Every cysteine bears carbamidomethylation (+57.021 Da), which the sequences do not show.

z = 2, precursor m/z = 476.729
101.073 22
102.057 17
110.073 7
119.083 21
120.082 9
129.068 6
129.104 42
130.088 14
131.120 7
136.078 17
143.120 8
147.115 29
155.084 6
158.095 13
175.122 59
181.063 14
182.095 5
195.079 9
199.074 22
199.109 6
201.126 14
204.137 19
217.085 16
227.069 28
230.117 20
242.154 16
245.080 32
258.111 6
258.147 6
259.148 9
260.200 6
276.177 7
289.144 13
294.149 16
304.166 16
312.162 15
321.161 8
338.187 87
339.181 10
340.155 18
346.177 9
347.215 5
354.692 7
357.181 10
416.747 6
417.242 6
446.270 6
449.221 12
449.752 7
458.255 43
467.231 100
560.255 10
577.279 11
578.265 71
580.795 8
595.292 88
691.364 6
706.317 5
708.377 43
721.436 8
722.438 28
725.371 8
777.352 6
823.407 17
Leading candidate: EDLQEYR
Est. probability: 0.99
Could also be: none found
Mods: none; Elemental formula: C40H61N11O16; Matched intensity: 61%; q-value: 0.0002; Residues the ladder does not order: none
Fragment assignments: 175.122 = y(1), 338.187 = y(2), 467.231 = y(3), 595.292 = y(4), 708.377 = y(5), 354.692 = y(5) 2+, 823.407 = y(6), 245.080 = b(2), 158.095 = y(1)-NH3, 321.161 = y(2)-NH3, 449.221 = y(3)-H2O, 577.279 = y(4)-H2O, 578.265 = y(4)-NH3, 289.144 = y(4)-H2O 2+, 346.177 = y(5)-NH3 2+, 227.069 = b(2)-H2O, 340.155 = b(3)-H2O, 102.057 = a(1), 217.085 = a(2), 230.117 = int(QE-CO), 242.154 = int(LQ), 258.111 = int(QE), 357.181 = int(DLQ), 101.073 = imm Q, 136.078 = imm Y

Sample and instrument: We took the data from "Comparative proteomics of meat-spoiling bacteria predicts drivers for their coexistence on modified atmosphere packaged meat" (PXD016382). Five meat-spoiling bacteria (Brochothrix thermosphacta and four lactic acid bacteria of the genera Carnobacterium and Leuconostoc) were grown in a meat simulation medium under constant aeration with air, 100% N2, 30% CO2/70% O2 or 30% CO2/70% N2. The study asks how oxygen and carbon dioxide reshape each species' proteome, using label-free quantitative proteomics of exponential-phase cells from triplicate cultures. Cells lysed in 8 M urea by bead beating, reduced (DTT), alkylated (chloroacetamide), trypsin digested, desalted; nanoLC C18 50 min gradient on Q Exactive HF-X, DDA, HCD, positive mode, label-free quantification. Recorded for this sample: material: bacterial cells; medium: meat simulation medium; time: exponential growth phase. Peptides were generated by digestion with trypsin. Data were collected with HCD fragmentation on Q Exactive HF-X.